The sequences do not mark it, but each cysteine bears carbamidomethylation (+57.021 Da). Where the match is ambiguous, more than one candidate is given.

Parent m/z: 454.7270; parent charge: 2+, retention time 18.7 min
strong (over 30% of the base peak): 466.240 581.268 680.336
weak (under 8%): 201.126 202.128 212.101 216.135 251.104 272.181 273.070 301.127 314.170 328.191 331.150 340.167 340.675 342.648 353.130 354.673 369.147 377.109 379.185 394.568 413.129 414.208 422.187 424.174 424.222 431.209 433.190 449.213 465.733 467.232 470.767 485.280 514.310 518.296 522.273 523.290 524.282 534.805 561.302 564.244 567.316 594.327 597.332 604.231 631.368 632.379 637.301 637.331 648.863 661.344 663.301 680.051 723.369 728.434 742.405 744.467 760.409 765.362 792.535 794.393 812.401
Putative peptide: DIVDYQR [medium, 75%]
Fragment matches: 201.126 [a2+], 328.191 [b3+], 340.675 [y5++], 449.213 [y3-NH3+], 466.240 [y3+], 564.244 [y4-NH3+], 581.268 [y4+], 680.336 [y5+]

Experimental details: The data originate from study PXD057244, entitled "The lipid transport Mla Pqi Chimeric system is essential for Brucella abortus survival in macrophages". Source species: Brucella abortus. Sample details: material: cell lysate; extract: Strep-tag affinity pull-down of MpcA (MagStrep XT beads). Cleavage enzyme: trypsin. MS used: timsTOF Pro.